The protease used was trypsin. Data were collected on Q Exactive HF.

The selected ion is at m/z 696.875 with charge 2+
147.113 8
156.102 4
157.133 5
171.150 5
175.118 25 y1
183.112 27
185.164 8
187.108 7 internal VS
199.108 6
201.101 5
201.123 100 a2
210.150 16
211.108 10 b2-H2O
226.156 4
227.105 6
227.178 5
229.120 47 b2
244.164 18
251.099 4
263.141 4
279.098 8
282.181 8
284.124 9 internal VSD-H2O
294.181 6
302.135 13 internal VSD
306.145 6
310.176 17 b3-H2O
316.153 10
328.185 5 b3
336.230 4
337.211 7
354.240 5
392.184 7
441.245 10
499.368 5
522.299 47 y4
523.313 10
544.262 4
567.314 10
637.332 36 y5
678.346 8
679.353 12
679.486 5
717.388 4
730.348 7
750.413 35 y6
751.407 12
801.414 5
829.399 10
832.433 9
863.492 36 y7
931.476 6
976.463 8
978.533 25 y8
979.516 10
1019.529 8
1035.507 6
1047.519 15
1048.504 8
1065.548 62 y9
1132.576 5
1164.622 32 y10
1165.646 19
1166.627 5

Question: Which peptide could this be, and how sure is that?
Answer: EVVSDLIDSFLR (99%)

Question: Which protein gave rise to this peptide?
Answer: A-kinase anchor protein 3 (AKAP3, O75969), residues 328 to 339.

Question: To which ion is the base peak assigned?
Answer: Peak at m/z 201.123, assigned a2: the first 2 residues (EV), charge 1+, minus CO.

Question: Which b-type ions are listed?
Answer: b2 and b3.